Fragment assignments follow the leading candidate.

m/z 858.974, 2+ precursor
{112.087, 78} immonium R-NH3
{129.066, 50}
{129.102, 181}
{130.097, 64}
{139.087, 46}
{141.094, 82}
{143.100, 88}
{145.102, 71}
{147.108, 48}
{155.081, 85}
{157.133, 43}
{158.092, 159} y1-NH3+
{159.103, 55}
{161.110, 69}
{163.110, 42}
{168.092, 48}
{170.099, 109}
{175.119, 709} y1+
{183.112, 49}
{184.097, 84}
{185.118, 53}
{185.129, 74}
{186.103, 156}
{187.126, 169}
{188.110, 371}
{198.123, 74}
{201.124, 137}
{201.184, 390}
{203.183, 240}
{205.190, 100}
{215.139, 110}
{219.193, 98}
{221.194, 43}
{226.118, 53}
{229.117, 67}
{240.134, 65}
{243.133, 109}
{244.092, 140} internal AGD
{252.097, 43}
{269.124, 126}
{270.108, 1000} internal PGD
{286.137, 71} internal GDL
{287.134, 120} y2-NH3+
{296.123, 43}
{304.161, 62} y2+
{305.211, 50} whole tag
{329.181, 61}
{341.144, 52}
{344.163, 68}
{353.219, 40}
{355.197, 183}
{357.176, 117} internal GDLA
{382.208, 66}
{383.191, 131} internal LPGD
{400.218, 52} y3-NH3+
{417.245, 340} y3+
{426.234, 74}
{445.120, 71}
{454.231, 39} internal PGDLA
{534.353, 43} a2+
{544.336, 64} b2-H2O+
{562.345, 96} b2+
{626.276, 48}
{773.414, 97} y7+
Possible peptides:
1. [+42.0106]-SK[+304.2054]LPGDLAGDLER	90%
Explained intensity: 43%
Bond coverage: 5 of 12
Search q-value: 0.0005
Neutral mass: 1715.933 Da

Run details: The analysed material came from Rattus rattus. Sample details: material: INS-1E insulinoma cells; strain: INS-1E. Cleavage enzyme: trypsin. Acquired on LTQ Orbitrap Velos with HCD.